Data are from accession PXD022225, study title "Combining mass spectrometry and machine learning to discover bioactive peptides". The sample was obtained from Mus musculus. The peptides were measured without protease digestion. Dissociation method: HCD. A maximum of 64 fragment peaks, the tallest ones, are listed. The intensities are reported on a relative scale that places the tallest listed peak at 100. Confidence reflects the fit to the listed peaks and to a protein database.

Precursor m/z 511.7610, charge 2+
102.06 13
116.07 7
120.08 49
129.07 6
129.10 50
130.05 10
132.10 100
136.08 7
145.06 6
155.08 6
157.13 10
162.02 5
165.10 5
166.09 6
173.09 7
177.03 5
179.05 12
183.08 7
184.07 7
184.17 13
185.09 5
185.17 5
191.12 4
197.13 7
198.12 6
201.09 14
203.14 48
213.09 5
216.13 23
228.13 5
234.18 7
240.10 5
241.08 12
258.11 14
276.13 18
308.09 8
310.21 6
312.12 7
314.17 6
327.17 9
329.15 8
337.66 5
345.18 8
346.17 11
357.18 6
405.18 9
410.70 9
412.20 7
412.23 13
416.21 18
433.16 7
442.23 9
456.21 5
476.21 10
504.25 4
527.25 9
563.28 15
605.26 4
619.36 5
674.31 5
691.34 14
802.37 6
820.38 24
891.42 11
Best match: SKEAFQEAL
Match probability: 99%
Theoretical neutral mass: 1021.5080 Da
Backbone bonds with an ion: 7 of 8
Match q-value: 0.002
Precursor neutral mass: 1021.507 Da
Ion assignments: y(1)+ 132.10, y(2)+ 203.14, b(2)+ 216.13, b(3)+ 345.18, b(4)+ 416.21, b(5)+ 563.28, b(6)+ 691.34, b(6)++ 346.17, b(7)+ 820.38, b(7)++ 410.70, b(8)+ 891.42, y(3)-H2O+ 314.17, y(4)-H2O+ 442.23, b(2)-H2O+ 198.12, b(3)-H2O+ 327.17, b(6)-NH3+ 674.31, b(6)-NH3++ 337.66, b(7)-H2O+ 802.37, int. EA-CO 173.09, int. EA-H2O 183.08, int. EA 201.09, int. QE-H2O 240.10, int. QE 258.11, int. FQ 276.13, int. QEA 329.15, int. FQE 405.18, int. EAFQ 476.21, Imm-E 102.06, Imm-F 120.08